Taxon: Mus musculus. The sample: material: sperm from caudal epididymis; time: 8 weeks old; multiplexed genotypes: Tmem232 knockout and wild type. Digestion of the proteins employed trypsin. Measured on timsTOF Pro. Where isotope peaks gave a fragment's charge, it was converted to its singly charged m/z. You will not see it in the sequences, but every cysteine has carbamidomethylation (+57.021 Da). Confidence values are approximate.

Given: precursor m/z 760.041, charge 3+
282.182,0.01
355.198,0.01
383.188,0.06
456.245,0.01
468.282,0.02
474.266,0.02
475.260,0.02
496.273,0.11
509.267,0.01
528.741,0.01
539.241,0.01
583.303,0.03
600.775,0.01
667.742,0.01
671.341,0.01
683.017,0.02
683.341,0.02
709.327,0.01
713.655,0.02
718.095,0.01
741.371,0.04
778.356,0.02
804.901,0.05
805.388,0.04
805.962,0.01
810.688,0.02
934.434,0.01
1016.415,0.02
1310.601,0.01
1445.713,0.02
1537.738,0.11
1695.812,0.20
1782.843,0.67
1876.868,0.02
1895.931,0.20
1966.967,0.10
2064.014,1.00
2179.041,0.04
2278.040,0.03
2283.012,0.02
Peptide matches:
- VDPAISSAGPAGSYRPYDEGLR, probable
PTMs: none
Elemental formula: C99H152N28O34
Theoretical neutral mass: 2277.1026 Da
Cleavages seen: 9 of 21
Protein: Lysosomal alpha-glucosidase (Gaa, P70699)
Position in protein: 442-463
Protein's organism: Mus musculus
Precursor neutral mass: 2277.101 Da
Specificity: one end was not made by the enzyme
Interpreted peaks: [(282.182, "internal PAI"), (355.198, "a4"), (383.188, "b4"), (456.245, "internal PAISS"), (468.282, "a5"), (474.266, "y4"), (496.273, "b5"), (583.303, "b6"), (683.341, "y12-H2O 2+"), (741.371, "b8"), (804.901, "y15 2+"), (1537.738, "y14"), (1695.812, "y16"), (1782.843, "y17"), (1895.931, "y18"), (1966.967, "y19"), (2064.014, "y20"), (2179.041, "y21")]